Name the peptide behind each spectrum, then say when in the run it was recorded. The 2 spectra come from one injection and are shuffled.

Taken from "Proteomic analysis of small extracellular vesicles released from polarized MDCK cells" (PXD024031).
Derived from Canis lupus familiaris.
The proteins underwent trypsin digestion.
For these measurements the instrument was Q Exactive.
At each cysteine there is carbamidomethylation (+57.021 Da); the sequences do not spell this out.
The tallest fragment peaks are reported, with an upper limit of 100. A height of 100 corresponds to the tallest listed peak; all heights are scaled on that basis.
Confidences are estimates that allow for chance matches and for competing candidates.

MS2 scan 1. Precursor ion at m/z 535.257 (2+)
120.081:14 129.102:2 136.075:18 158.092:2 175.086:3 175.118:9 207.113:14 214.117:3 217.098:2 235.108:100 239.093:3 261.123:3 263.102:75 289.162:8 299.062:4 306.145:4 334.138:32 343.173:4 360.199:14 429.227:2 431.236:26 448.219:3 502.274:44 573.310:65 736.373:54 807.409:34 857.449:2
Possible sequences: {"DFAYAAAAGGR": "99%"}
Matched peaks: 235.108 = a2; 263.102 = b2; 573.310 = y7; 736.373 = y8; 502.274 = y6; 807.409 = y9; 334.138 = b3; 431.236 = y5; 136.075 = immonium Y; 360.199 = y4; 120.081 = immonium F; 175.118 = y1; 289.162 = y3; 343.173 = y4-NH3; 306.145 = a3; 214.117 = int AAA; 158.092 = y1-NH3
RT (min): 36.7

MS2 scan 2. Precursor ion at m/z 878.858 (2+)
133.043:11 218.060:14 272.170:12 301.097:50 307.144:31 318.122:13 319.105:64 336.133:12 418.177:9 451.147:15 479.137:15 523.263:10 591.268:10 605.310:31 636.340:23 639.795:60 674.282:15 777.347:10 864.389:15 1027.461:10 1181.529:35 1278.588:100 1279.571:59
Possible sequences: {"CGTCPPGYSGN[Deamidated]GIQCK": "98%"}
Matched peaks: 1278.588 = y12; 319.105 = b3; 639.795 = y12++; 301.097 = b3-H2O; 1181.529 = y11; 605.310 = y5; 307.144 = y2; 479.137 = b4; 864.389 = y8; 218.060 = b2; 133.043 = a1; 1027.461 = y9; 591.268 = y11++; 418.177 = y3-NH3
RT (min): 29.2